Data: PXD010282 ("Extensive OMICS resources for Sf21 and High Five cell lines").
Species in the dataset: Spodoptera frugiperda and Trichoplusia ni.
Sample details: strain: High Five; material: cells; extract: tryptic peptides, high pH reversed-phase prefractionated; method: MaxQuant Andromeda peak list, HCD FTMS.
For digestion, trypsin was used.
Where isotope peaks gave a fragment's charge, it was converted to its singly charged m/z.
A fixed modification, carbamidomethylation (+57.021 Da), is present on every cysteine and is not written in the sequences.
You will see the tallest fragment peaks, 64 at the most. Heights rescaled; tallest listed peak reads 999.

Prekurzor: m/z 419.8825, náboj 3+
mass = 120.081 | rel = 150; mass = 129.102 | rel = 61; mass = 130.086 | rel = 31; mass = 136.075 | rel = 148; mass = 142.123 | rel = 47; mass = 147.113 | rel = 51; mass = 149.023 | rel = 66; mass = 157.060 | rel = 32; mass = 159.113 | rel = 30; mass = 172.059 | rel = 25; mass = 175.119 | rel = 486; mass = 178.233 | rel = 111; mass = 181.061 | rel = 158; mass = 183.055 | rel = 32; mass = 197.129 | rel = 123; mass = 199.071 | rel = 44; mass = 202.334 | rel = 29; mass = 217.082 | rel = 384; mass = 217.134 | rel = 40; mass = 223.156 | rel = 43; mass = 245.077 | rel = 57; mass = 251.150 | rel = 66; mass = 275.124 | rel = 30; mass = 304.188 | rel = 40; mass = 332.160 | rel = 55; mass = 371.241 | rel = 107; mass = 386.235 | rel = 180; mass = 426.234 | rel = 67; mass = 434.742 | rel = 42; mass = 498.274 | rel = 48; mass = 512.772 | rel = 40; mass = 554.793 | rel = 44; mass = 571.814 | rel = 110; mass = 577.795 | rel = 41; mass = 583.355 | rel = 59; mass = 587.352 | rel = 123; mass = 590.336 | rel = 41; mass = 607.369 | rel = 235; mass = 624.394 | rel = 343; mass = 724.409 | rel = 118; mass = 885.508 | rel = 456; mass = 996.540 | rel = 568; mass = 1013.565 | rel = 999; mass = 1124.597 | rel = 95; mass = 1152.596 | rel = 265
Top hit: DEQNFPRPVR (secure, 99%)
Modifications: none | Chemical formula: C54H84N18O17 | Matched intensity: 69% | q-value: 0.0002 | From protein: ATP synthase subunit b (LOC113502221, A0A7E5WGH6) | Location: 32-41
Identified fragments: 175.12 is y1 +R | 371.24 is y3 +PV | 624.39 is y5 +PR | 386.24 is y6++ +F | 885.51 is y7 +N | 1013.57 is y8 +Q | 571.81 is y9++ +E | 245.08 is b2 +DE | 607.37 is y5-NH3 | 304.19 is y5-NH3++ | 434.74 is y7-NH3++ | 996.54 is y8-NH3 | 1124.60 is y9-H2O | 217.08 is a2 | 197.13 is PV internal | 120.08 is immonium F